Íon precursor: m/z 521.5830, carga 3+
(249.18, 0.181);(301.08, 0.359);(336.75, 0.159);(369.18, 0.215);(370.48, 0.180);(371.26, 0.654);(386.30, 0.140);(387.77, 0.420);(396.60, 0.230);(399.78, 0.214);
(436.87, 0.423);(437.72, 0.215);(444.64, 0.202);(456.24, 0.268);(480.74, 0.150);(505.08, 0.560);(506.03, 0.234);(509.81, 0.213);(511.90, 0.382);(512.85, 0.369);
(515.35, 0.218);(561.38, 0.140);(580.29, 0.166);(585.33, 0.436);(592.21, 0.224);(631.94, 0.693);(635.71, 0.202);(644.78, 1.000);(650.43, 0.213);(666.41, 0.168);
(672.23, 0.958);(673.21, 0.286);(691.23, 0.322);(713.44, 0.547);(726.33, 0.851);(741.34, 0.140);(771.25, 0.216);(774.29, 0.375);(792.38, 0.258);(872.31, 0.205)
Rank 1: HYAGYVTVSESHGR, probability 0.99
Modifications: none | Elemental formula: C68H99N21O22 | Source protein: Carboxypeptidase (KP509_18G008000, A0A8T2SRQ9) | Location: 71-84 | Protein's organism: Ceratopteris richardii
Assignments:
* 672.23 = y6
* 631.94 = y12²⁺
* 713.44 = y13²⁺
* 585.33 = y5
* 436.87 = y8²⁺
* 387.77 = b7-H2O²⁺
* 301.08 = b2
* 691.23 = b6
* 673.21 = y6 iso1
* 456.24 = y4
* 792.38 = b7
* 396.60 = b7²⁺
* 592.21 = b5
* 771.25 = y7
* 369.18 = y3
* 872.31 = y8
* 444.64 = b12³⁺
* 666.41 = b12²⁺
* 336.75 = y6²⁺
* 480.74 = b9-H2O²⁺
* 386.30 = y7²⁺

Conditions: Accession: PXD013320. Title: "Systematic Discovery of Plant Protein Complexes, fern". The analysed material came from Ceratopteris richardii. Experimental condition: run type: fraction series; material: frond extract; extract: native extract, size exclusion chromatography. Protease used: trypsin. Recorded on Orbitrap Fusion. Expect fragment mass errors of up to 0.5 m/z.